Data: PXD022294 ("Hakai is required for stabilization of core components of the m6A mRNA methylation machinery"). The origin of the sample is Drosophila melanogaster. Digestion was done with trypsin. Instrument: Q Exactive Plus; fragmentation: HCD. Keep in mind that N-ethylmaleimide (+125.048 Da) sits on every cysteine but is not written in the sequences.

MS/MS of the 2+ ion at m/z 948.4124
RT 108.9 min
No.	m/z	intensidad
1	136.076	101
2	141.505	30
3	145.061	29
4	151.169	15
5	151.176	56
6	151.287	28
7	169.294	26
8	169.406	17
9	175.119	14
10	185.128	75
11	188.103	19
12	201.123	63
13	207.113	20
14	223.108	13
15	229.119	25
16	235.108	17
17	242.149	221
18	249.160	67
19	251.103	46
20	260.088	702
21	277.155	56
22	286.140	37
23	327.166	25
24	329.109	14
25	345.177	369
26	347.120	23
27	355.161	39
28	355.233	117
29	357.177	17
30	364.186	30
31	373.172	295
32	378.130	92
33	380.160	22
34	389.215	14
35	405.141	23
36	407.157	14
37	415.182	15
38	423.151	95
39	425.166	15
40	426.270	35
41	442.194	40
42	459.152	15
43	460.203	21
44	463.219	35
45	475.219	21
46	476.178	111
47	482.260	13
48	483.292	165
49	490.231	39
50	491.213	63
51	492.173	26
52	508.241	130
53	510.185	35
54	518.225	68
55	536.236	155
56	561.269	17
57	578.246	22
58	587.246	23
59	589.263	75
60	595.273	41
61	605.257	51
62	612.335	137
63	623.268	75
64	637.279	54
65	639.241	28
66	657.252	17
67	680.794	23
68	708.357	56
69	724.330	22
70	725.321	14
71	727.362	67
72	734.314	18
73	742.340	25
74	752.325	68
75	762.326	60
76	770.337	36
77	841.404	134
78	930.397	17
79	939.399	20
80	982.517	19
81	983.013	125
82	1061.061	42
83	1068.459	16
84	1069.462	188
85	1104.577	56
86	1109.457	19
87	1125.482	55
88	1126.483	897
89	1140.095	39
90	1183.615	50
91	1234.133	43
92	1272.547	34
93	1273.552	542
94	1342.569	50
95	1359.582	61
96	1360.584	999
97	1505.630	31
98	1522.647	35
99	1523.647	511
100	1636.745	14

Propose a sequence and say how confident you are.
SGDIYSFGCNDEGALGR(+10) (99%)

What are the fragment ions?
- 136.076: Y immonium
- 145.061: b2
- 185.128: y1
- 201.123: internal DI-CO
- 207.113: internal SF-CO
- 223.108: internal YS-CO
- 229.119: internal DI
- 235.108: internal SF
- 242.149: y2
- 249.160: internal IY-CO
- 251.103: internal YS
- 260.088: b3
- 277.155: internal IY
- 286.140: internal GDI
- 345.177: a4
- 355.161: b4-H2O
- 355.233: y3
- 364.186: internal IYS
- 373.172: b4
- 426.270: y4
- 483.292: y5
- 508.241: a5
- 518.225: b5-H2O
- 536.236: b5
- 595.273: a6
- 605.257: b6-H2O
- 612.335: y6
- 623.268: b6
- 637.279: y11++
- 680.794: y12++
- 727.362: y7
- 742.340: a7
- 752.325: b7-H2O
- 762.326: y13++
- 770.337: b7
- 841.404: y8
- 939.399: p-H2O++
- 1069.462: y9
- 1109.457: y10-NH3
- 1126.483: y10
- 1273.552: y11
- 1342.569: y12-H2O
- 1360.584: y12
- 1505.630: y13-H2O
- 1523.647: y13
- 1636.745: y14

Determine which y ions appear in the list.
y1, y2, y3, y4, y5, y6, y7, y8, y9, y10, y11, y12, y13 and y14.